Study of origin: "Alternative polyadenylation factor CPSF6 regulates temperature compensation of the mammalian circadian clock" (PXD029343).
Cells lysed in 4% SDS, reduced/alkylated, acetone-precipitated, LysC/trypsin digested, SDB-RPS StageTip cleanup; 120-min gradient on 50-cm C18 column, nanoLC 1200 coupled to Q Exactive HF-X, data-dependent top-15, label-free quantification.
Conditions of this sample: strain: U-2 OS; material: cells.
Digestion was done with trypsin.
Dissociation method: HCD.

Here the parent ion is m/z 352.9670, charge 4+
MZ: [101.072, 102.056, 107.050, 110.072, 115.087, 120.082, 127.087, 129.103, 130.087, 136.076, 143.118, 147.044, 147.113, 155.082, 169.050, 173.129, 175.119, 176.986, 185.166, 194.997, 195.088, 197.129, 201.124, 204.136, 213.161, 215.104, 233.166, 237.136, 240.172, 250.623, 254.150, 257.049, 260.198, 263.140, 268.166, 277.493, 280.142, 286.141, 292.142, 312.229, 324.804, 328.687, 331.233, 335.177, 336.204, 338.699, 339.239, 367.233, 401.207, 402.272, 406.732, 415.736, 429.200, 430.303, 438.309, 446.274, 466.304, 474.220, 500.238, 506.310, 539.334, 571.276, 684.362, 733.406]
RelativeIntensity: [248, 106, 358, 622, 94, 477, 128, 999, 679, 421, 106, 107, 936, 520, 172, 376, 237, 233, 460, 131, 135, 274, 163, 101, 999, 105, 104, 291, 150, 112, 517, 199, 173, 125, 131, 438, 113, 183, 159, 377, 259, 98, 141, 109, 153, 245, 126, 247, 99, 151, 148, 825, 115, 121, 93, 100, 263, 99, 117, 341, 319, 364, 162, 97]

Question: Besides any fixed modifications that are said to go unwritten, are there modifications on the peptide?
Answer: No.

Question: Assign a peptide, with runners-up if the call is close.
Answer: VLVPGIPGHHAAIK - 0.99

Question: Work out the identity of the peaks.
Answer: 110.072 H immonium, 129.103 y1-H2O, 130.087 y1-NH3, 147.113 y1, 185.166 a2, 213.161 b2, 254.150 int(VPG), 260.198 y2, 268.166 int(PGI), 277.493 y8^3, 280.142 int(HAA), 292.142 int(PGH), 312.229 b3, 331.233 y3, 338.699 y6^2, 367.233 int(LVPG), 402.272 y4, 415.736 y8^2, 429.200 int(PGHH), 438.309 a5, 466.304 b5, 500.238 int(PGHHA), 539.334 y5, 571.276 int(PGHHAA), 733.406 y7

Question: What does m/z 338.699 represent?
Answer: m/z 338.699 = y6^2; the last 6 residues (HHAAIK), charge 2+.

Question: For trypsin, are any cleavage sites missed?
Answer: Count: 0.

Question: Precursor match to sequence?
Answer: From the calculated m/z, 352.9660, an error of +2.7 ppm follows.